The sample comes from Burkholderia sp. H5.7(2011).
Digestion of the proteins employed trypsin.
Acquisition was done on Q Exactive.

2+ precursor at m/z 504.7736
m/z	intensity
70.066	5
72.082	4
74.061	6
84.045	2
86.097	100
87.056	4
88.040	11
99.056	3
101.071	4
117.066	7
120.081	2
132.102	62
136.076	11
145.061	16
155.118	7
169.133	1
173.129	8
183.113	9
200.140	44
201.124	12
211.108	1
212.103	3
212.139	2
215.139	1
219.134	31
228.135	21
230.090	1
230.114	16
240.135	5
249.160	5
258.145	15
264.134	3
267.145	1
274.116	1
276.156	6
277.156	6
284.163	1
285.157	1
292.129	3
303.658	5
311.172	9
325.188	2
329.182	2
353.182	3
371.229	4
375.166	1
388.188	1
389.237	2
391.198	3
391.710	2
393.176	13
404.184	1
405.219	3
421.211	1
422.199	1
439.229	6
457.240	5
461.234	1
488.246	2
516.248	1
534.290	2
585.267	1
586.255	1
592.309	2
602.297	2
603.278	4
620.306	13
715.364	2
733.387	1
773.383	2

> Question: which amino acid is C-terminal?
Leucine or isoleucine (L/I).

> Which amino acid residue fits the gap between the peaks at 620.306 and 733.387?
Subtraction gives 113.081, which matches the residue mass of leucine or isoleucine (L/I) (113.084).

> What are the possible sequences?
1. NLTQYLGSL (prob. 99%)

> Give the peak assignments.
74.061: immonium T
84.045: immonium Q-NH3
86.097: immonium L/I
87.056: a(1)
101.071: immonium Q
117.066: internal-GS-CO
132.102: y(1)
136.076: immonium Y
145.061: internal-GS
200.140: a(2)
201.124: y(2)-H2O
211.108: b(2)-NH3
212.103: internal-TQ-H2O
215.139: internal-LT
219.134: y(2)
228.135: b(2)
230.114: internal-TQ
249.160: internal-YL-CO
258.145: y(3)-H2O
264.134: internal-QY-CO
276.156: y(3)
277.156: internal-YL
292.129: internal-QY
311.172: b(3)-H2O
329.182: b(3)
371.229: y(4)-H2O
375.166: internal-TQY-H2O
389.237: y(4)
393.176: internal-TQY
421.211: internal-YLGS
439.229: b(4)-H2O
457.240: b(4)
534.290: y(5)-H2O
592.309: a(5)
602.297: b(5)-H2O
603.278: b(5)-NH3
620.306: b(5)
733.387: b(6)
773.383: b(7)-NH3

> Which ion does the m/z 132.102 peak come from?
m/z 132.102 = y(1); the last residue (L), charge 1+.

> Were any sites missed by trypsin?
Count: 0.